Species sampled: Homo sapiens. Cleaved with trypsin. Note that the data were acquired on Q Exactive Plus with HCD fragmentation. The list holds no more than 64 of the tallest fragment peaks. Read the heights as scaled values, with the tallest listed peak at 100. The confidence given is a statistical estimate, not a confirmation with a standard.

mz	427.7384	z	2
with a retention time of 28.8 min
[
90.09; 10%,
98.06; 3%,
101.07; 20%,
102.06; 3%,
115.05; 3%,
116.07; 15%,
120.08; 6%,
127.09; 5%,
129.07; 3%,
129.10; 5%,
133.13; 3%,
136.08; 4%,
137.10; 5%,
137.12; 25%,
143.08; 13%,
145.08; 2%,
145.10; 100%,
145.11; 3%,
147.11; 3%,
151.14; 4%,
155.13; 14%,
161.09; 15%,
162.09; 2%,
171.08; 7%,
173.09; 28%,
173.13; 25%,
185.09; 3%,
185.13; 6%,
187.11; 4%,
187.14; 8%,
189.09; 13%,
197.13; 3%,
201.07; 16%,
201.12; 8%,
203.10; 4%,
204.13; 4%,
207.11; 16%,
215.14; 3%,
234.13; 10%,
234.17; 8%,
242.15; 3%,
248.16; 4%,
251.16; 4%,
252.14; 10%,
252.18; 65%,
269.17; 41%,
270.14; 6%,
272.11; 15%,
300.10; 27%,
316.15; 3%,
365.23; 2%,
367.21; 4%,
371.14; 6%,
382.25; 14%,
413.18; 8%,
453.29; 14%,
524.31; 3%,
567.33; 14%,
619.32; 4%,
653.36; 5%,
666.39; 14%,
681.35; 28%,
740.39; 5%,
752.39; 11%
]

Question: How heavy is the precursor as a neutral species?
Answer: Neutral mass = 2 × (m/z − 1.00728) = 853.462 Da.

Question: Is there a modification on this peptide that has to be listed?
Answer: Yes: a heavy SILAC label on K8.

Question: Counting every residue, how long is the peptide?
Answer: It contains 8 residues.

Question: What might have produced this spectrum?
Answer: STVSLDPK[+8.0142]
How sure: 99%

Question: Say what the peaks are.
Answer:
252.18  y2
137.12  y1-H2O
161.09  a2
155.13  y1
567.33  y5
666.39  y6
189.09  b2
171.08  b2-H2O
270.14  b3-H2O
367.21  y3
316.15  int SLD

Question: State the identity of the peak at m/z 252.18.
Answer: The ion at m/z 252.18 is y2, corresponding to the last 2 residues (PK), charge 1+.

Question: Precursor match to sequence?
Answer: Taking 427.7391 as the calculated m/z, the error equals -1.6 ppm.